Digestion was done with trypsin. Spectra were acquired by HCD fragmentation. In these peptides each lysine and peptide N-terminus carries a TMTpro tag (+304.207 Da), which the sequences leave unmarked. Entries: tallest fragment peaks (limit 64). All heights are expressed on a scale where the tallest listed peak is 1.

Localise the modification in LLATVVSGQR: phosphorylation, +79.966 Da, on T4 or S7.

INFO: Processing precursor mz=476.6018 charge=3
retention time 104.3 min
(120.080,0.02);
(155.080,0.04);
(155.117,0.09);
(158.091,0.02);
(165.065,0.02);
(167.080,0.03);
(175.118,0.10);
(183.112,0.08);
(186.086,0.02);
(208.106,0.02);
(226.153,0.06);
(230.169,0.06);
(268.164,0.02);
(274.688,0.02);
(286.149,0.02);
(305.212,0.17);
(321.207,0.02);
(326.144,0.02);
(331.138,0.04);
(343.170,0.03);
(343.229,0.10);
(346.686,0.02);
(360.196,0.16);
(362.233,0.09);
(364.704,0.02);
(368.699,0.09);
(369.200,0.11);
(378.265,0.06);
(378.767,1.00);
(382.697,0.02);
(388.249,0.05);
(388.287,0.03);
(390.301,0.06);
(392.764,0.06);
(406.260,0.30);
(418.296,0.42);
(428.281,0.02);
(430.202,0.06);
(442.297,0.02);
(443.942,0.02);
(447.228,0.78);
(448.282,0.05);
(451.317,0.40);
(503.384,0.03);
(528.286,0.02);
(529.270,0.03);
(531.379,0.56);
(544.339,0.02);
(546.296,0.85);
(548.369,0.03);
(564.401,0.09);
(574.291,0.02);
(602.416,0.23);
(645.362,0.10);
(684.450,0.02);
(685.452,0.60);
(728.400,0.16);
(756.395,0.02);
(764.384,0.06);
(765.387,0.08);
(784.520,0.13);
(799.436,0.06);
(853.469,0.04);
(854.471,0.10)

LLAT(+79.97)VVSGQR, with T4 as the site. Ion(s) y4 at 447.228, y5 at 546.296 and y6 at 645.362: match for T4, no match for S7.

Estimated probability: 99%
Explained peaks: 175.118 (y1); 360.196 (y3); 447.228 (y4); 546.296 (y5); 645.362 (y6); 418.296 (b1); 531.379 (b2); 602.416 (b3); 158.091 (y1-NH3); 286.149 (y2-NH3); 343.170 (y3-NH3); 430.202 (y4-NH3); 528.286 (y5-H2O); 529.270 (y5-NH3); 728.400 (y7-H3PO4); 364.704 (y7-H3PO4++); 799.436 (y8-H3PO4); 685.452 (b4-H3PO4); 784.520 (b5-H3PO4); 390.301 (a1); 503.384 (a2); 443.942 (p-H3PO4+++); 186.086 (internal-GQ); 305.212 (intact tag)